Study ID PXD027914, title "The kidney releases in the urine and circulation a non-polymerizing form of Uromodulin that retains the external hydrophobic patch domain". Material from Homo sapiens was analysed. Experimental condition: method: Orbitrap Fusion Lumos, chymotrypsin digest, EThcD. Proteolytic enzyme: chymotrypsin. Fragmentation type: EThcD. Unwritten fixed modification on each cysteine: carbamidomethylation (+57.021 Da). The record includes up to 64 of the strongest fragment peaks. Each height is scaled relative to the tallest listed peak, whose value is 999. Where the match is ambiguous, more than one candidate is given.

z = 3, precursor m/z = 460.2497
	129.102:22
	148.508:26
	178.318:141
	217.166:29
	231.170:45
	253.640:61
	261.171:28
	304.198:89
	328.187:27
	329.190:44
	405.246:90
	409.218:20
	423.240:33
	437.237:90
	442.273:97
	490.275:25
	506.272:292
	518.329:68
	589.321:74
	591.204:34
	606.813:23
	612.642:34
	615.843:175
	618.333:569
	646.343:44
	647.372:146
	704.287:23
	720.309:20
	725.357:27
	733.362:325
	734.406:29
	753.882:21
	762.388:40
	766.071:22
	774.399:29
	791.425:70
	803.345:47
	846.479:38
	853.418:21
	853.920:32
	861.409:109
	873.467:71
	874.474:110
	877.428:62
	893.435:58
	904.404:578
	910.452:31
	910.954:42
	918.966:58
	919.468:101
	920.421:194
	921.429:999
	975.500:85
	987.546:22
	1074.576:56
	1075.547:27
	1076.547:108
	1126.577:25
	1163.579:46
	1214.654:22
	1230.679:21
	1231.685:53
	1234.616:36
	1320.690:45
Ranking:
#1 KASTLESGVPSRF: 99%
PTMs: none
Elemental formula: C60H99N17O20
Precursor mass error: +1.5 ppm
Matched intensity: 31%
Explained peaks: y(3) 409.22, y(4) 506.27, y(4)++ 253.64, z(5) 589.32, z(6) 646.34, z(9) 975.50, z(10) 1076.55, z(11) 1163.58, z(12) 1234.62, b(8) 774.40, b(9) 873.47, b(9)++ 437.24, c(2) 217.17, c(3) 304.20, c(4) 405.25, c(5) 518.33, c(6) 647.37, c(7) 734.41, c(8) 791.43, c(10) 987.55, c(11) 1074.58, c(12) 1230.68, c(12)++ 615.84, y(8)-NH3 861.41, y(10)-NH3 1075.55